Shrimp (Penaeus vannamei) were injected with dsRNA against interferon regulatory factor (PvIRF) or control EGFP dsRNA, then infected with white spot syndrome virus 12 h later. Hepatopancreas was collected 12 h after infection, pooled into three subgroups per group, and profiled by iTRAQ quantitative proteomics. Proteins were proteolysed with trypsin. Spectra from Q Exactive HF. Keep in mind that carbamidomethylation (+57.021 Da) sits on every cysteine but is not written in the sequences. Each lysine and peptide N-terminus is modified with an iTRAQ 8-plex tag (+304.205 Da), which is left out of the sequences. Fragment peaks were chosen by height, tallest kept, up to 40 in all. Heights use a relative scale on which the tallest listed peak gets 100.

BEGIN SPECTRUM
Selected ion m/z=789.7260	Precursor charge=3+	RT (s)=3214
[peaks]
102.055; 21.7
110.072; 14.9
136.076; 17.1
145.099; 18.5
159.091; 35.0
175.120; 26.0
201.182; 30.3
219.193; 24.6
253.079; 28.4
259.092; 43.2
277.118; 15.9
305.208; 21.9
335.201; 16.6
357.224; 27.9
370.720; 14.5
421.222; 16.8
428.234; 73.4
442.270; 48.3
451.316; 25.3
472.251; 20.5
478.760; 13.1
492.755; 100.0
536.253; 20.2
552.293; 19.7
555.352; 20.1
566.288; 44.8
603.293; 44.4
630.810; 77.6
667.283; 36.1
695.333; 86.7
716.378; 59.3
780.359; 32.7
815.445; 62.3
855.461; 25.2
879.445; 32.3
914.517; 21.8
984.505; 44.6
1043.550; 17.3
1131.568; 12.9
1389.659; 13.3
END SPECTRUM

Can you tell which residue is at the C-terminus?
R, arginine.

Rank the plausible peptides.
HLNADEFEEVVLMDVM(ox)R (prob. 99%)

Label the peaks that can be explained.
175.12	y1 +R
421.22	y3 +VM(ox)
536.25	y4 +D
667.28	y5 +M
879.45	y7 +VL
442.27	b1 +H
555.35	b2 +L
335.20	b3 2+ +N
370.72	b4 2+ +A
855.46	b5 +D
428.23	b5 2+
984.51	b6 +E
492.76	b6 2+
1131.57	b7 +F
566.29	b7 2+
630.81	b8 2+ +E
1389.66	b9 +E
695.33	b9 2+
357.22	y3-CH4SO
472.25	y4-CH4SO
603.29	y5-CH4SO
716.38	y6-CH4SO
815.45	y7-CH4SO
1043.55	y9-CH4SO
259.09	int EE
277.12	int EF
102.06	E immonium
110.07	H immonium

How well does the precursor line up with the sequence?
The mass error is +0.4 ppm, as the calculated m/z is 789.7257.